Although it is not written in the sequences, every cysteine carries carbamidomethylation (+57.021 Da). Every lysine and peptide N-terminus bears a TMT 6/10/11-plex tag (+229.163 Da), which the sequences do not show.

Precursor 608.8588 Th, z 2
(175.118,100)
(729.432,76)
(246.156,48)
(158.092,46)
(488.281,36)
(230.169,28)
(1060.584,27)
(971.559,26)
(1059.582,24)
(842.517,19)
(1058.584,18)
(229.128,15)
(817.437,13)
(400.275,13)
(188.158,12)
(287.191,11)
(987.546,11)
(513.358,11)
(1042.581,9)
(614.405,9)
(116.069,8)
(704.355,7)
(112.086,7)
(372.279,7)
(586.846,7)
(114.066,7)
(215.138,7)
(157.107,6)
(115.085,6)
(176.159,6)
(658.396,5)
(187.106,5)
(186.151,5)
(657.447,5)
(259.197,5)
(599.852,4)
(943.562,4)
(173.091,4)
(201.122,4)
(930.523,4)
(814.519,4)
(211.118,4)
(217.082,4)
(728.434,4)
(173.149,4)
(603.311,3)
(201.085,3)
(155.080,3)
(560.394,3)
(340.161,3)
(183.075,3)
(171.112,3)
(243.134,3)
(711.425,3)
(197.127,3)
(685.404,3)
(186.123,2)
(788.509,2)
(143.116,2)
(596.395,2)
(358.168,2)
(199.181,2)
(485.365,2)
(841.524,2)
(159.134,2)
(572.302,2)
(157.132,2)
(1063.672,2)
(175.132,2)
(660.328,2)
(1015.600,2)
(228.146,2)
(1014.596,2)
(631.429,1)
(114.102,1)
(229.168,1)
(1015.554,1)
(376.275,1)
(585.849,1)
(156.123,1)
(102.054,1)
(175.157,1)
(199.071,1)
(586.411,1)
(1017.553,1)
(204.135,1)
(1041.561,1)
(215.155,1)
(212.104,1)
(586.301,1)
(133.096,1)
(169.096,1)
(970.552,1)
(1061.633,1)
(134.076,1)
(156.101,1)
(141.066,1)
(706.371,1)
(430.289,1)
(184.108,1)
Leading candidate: GILTDIEAR
Confidence: very high, 99%
Could also be: none
Mods: only the fixed ones; Formula: C50[13C]4H94N13[15N]O17; Precursor mass error: +0.4 ppm; Backbone bonds with an ion: 8 of 8; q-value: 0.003; Neutral mass: 1215.703 Da; Order not shown by the fragments: none
What each peak is: 175.118 -> y1, 729.432 -> b5, 246.156 -> y2, 158.092 -> y1-NH3, 488.281 -> y4, 230.169 -> whole tag, 971.559 -> b7, 842.517 -> b6, 229.128 -> y2-NH3, 817.437 -> y7, 400.275 -> b2, 287.191 -> b1, 513.358 -> b3, 614.405 -> b4, 704.355 -> y6, 112.086 -> imm(R-NH3), 372.279 -> a2, 215.138 -> internal LT, 157.107 -> y1-H2O, 259.197 -> a1, 599.852 -> p-H2O++, 943.562 -> a7, 173.091 -> internal EA-CO, 930.523 -> y8, 814.519 -> a6, 217.082 -> internal TD, 603.311 -> y5, 201.085 -> internal EA, 183.075 -> internal EA-H2O, 243.134 -> internal IE, 711.425 -> b5-H2O, 197.127 -> internal LT-H2O, 596.395 -> b4-H2O, 358.168 -> y3-NH3, 485.365 -> a3, 228.146 -> y2-H2O, 102.054 -> imm(E), 199.071 -> internal TD-H2O, 586.411 -> a4

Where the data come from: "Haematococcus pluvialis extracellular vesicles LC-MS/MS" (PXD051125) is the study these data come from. Recorded for this sample: organism: Haematococcus pluvialis; material: extracellular vesicles from culture medium; treatment: high light (350 µmol/m2/s) and sodium acetate (45 mM) stress; extract: exosome protein extraction kit, tryptic peptides; method: TMT labelling, HPLC fractionation, LC-MS/MS. The peptides come from proteins digested with trypsin.